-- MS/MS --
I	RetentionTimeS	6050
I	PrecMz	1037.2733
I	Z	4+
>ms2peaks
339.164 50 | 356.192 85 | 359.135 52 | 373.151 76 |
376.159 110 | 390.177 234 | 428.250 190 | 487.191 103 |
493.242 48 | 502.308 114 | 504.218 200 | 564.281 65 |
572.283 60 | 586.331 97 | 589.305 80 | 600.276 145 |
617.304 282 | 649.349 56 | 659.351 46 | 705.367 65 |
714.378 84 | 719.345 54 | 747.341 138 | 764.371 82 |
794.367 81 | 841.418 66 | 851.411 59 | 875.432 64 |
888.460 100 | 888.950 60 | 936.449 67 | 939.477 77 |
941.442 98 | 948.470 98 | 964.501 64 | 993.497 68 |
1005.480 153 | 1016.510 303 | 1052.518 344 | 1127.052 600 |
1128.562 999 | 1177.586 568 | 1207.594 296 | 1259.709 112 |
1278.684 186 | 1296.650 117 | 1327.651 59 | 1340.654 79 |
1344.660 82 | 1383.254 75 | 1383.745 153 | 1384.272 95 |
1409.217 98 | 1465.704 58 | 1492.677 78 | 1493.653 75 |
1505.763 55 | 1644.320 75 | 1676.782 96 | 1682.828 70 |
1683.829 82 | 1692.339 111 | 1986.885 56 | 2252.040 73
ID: NFQNIFPPSATLHLSNIPPSVTMDDLKNLFTEAGCSVK - high
Mods: none
Formula: C185H289N47O57S2
Monoisotopic mass: 4145.0602 Da
Intensity explained: 29%
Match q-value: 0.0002
Protein's organism: Mus musculus
Neutral mass: 4145.064 Da
Fragment matches:
493.242,y5
564.281,y6 +A
794.367,y8 +TE
941.442,y9 +F
1296.650,y12 +KNL
705.367,y13^2 +L
936.449,y17^2
939.477,y26^3
1344.660,y37^3
390.177,b3 +NFQ
504.218,b4 +N
617.304,b5 +I
764.371,b6 +F
993.497,b27^3
1682.828,y32-18^2
373.151,b3-17
487.191,b4-17
600.276,b5-17
747.341,b6-17
589.305,a5
356.192,internal QNI
428.250,internal LSNI

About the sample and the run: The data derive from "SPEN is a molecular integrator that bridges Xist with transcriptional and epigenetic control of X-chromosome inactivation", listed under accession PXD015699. Material from Mus musculus was analysed. For digestion, trypsin was used. Instrument: Q Exactive HF-X; fragmentation: HCD.